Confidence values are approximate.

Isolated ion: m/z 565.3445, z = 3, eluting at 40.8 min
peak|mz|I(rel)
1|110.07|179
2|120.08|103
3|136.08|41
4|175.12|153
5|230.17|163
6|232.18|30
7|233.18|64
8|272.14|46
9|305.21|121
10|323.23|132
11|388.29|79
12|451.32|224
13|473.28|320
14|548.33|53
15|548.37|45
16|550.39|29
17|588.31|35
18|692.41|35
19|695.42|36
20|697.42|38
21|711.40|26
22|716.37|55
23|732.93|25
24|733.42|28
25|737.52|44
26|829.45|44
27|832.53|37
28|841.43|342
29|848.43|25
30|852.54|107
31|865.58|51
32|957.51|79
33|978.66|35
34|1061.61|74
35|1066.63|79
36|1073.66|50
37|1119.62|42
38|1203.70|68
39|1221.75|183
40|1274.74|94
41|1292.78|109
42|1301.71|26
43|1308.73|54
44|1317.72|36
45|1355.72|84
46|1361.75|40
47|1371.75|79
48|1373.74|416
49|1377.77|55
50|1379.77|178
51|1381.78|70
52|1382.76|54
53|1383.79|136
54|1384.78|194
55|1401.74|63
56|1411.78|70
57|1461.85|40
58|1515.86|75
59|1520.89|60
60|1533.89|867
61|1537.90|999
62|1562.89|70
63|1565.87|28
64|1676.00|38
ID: [TMTpro]-K[TMTpro]QIQDAINR
Reliability: 99%
PTMs: a TMTpro tag on the N-terminus and a TMTpro tag on K1
Theoretical neutral mass: 1693.0132 Da
Bond coverage: 7 of 8
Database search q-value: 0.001
From protein: ATP synthase peripheral stalk subunit b, mitochondrial (Atp5pb, P19511)
Protein positions: 144-152
Taxon: Rattus norvegicus
Cleavage: one end was not made by the enzyme
Residues whose order the peaks leave open: I7-N8
Peaks accounted for:
- 175.12: y1
- 272.14: y2-NH3
- 305.21: whole tag
- 473.28: y4
- 588.31: y5
- 716.37: y6
- 737.52: b1
- 829.45: y7
- 865.58: b2
- 957.51: y8
- 978.66: b3
- 1221.75: b5
- 1292.78: b6

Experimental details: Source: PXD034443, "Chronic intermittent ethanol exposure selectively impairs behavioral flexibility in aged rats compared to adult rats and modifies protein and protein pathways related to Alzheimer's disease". The material is from Rattus norvegicus. Experimental condition: material: hippocampus; time: young adult (8 weeks old at start); tmt mix: ethanol gavage and water gavage rats; fraction: 10. Peptides were produced with trypsin as the protease. The mass spectrometer used for acquisition was Q Exactive HF.